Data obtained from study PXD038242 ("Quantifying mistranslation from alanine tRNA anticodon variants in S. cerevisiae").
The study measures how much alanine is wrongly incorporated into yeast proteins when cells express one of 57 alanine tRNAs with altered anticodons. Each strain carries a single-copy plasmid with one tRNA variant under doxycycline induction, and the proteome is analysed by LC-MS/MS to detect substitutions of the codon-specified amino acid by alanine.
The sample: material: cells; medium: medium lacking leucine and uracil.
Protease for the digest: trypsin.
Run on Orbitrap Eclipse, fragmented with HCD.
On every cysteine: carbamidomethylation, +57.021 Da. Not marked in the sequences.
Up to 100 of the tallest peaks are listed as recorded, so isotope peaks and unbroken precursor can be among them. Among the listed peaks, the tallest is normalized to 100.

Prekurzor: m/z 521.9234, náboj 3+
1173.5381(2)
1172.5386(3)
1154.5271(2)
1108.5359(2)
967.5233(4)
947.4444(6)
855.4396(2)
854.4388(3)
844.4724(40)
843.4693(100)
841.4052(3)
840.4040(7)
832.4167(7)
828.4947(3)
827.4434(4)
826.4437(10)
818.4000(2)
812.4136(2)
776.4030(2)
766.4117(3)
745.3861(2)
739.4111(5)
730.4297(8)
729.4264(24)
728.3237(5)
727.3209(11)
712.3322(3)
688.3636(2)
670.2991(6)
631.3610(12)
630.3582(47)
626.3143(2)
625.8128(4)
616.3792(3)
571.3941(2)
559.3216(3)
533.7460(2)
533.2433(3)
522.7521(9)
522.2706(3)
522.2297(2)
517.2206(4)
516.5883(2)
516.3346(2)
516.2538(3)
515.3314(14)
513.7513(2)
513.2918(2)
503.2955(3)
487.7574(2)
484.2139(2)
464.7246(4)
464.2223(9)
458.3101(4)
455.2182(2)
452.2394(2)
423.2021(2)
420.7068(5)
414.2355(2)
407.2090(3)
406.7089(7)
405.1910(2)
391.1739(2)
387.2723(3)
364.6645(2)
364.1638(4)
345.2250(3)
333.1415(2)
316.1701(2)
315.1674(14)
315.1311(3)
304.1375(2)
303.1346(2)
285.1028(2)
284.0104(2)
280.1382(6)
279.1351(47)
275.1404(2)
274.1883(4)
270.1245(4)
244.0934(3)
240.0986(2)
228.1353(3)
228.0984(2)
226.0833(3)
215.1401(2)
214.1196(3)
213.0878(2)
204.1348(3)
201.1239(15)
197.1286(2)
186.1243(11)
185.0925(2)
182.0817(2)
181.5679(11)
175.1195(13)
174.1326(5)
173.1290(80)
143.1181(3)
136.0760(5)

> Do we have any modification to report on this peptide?
Yes, the peptide carries oxidation on M1 and acetylation on K6.

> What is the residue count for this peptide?
It has 15 residues.

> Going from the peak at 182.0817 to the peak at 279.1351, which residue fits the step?
Difference 97.0534, in line with proline (P) (residue mass 97.0528).

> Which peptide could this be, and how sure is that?
M[Oxidation]HSAGK[Acetyl]GISSSAIPY
Confidence: firm, 98%
Runners-up: none

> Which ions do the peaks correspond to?
136.0760 is immonium Y, 143.1181 is immonium K(ac), 182.0817 is y1, 279.1351 is y2, 280.1382 is y2 13C, 285.1028 is b2, 364.1638 is b7++, 364.6645 is b7++ 13C, 420.7068 is b8++, 455.2182 is b9-H2O++, 464.2223 is b9++, 464.7246 is b9++ 13C, 670.2991 is b6, 727.3209 is b7, 728.3237 is b7 13C, 776.4030 is b8-CH4SO, 812.4136 is a8, 840.4040 is b8, 841.4052 is b8 13C, 1108.5359 is b12-CH4SO, 1154.5271 is b12-H2O, 1172.5386 is b12, 1173.5381 is b12 13C

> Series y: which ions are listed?
y1 and y2.

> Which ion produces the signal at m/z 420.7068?
The peak at m/z 420.7068 belongs to b8++, i.e. the first 8 residues (MHSAGKGI), charge 2+.